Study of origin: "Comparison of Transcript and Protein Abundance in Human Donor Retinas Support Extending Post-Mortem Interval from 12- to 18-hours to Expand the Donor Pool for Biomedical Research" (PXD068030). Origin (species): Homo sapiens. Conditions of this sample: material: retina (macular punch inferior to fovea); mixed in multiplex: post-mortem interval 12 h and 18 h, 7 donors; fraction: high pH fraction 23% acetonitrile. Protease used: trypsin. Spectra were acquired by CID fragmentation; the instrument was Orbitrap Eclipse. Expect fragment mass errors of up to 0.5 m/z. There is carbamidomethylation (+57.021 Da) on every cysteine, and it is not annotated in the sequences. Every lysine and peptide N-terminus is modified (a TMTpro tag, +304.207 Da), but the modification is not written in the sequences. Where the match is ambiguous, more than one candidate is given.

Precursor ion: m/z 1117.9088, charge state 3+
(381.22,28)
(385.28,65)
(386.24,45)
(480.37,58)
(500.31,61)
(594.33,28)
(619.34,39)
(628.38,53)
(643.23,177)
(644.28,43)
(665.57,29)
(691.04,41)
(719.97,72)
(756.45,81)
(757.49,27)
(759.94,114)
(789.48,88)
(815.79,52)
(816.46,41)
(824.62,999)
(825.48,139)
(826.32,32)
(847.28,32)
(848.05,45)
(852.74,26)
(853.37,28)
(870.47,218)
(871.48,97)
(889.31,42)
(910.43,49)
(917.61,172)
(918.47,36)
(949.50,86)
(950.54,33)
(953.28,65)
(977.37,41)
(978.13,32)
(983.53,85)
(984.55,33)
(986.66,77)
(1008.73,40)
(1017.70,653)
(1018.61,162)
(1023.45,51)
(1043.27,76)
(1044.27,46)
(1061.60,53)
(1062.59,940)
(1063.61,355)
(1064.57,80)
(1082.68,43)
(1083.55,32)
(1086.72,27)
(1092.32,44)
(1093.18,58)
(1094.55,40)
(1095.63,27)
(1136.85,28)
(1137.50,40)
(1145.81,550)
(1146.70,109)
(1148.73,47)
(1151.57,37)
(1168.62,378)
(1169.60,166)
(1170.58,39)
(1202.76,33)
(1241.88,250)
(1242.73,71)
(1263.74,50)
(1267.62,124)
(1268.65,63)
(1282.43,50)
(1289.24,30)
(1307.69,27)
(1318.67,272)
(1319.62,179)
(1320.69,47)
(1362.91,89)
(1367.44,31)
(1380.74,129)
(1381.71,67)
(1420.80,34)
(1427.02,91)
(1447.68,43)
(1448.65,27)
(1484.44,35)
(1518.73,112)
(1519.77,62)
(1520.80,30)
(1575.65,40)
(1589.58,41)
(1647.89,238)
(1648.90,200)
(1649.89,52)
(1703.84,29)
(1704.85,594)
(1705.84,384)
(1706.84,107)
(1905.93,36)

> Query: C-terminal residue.
The residue is arginine (R).

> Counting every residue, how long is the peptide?
A total of 28 residues.

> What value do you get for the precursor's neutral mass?
3350.705 Da, found by subtracting 1.00728 from the m/z and multiplying the difference by 3.

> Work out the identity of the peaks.
y3 at 385.28, y4 at 500.31, y5 at 628.38, y6 at 756.45, y7 at 870.47, y8 at 983.53, y10 at 1168.62, y11 at 1267.62, y12 at 1380.74, y15 at 1647.89, y15(2+) at 824.62, y17(2+) at 917.61, y21(2+) at 1145.81, y25(2+) at 1367.44, b3 at 619.34, b5 at 789.48, b6 at 949.50, b7 at 1062.59, b10 at 1447.68, b11 at 1518.73, b11(2+) at 759.94, b13 at 1704.85, b16(2+) at 986.66, b21(2+) at 1241.88, b23(2+) at 1362.91, b24(2+) at 1427.02, y7-NH3 at 853.37, y9-NH3 at 1094.55, y10-NH3 at 1151.57, y6 iso1 at 757.49, y7 iso1 at 871.48, b6 iso1 at 950.54, y8 iso1 at 984.55, b7 iso1 at 1063.61, y9-NH3 iso1 at 1095.63, y10 iso1 at 1169.60, y11 iso1 at 1268.65, y12 iso1 at 1381.71, b10 iso1 at 1448.65, b11 iso1 at 1519.77, y15 iso1 at 1648.90, b13 iso1 at 1705.84

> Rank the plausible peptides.
DAQGLCIPCQAGEPGLLVGQINQQDPLR
Confidence: near certain, 99%